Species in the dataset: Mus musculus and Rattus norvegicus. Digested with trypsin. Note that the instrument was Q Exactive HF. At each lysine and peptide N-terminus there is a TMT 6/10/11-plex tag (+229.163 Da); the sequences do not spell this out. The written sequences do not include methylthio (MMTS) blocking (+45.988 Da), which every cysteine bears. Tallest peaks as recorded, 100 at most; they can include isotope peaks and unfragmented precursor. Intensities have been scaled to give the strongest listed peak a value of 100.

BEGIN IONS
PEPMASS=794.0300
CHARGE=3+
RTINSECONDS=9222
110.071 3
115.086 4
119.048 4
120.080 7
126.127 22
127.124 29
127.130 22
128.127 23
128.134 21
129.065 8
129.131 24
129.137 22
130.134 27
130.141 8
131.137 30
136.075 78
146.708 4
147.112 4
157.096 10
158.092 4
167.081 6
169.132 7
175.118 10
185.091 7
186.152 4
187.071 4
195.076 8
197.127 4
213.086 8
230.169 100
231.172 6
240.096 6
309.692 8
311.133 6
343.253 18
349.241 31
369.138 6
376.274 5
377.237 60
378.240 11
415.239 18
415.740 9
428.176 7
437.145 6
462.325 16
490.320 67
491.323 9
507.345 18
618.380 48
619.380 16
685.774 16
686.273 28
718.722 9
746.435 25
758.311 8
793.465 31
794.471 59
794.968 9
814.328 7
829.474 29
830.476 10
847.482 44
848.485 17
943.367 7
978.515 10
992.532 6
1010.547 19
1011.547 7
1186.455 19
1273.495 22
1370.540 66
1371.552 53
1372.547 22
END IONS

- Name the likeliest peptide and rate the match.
  #1 FIQQTYPSGGEEQAQYCR: 0.99

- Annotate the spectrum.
  - tag ion, 230.169
- immonium Y, 136.075
- b2, 490.320
- y12, 1370.540
- b1, 377.237
- y12 iso1, 1371.552
- b3, 618.380
- b5, 847.482
- a1, 349.241
- tag reporter, 131.137
- b5-H2O, 829.474
- tag reporter, 127.124
- y5, 686.273
- tag reporter, 130.134
- b4, 746.435
- tag reporter, 129.131
- tag reporter, 128.127
- tag reporter, 129.137
- y11, 1273.495
- tag reporter, 126.127
- tag reporter, 127.130
- y12 iso2, 1372.547
- tag reporter, 128.134
- b6, 1010.547
- y10, 1186.455
- b5 iso1, 848.485
- a2, 462.325
- y12++, 685.774
- b3 iso1, 619.380
- b1 iso1, 378.240
- int. PS-CO, 157.096
- b5-H2O iso1, 830.476
- y1, 175.118
- b2 iso1, 491.323
- tag reporter, 130.141
- y7, 943.367
- int. PS, 185.091
- int. PSGGE, 428.176
- b6 iso1, 1011.547
- immonium F, 120.080
- y6, 814.328
- b6-H2O, 992.532
- int. PS-H2O, 167.081
- tag ion iso1, 231.172
- int. GE, 187.071
- y1-NH3, 158.092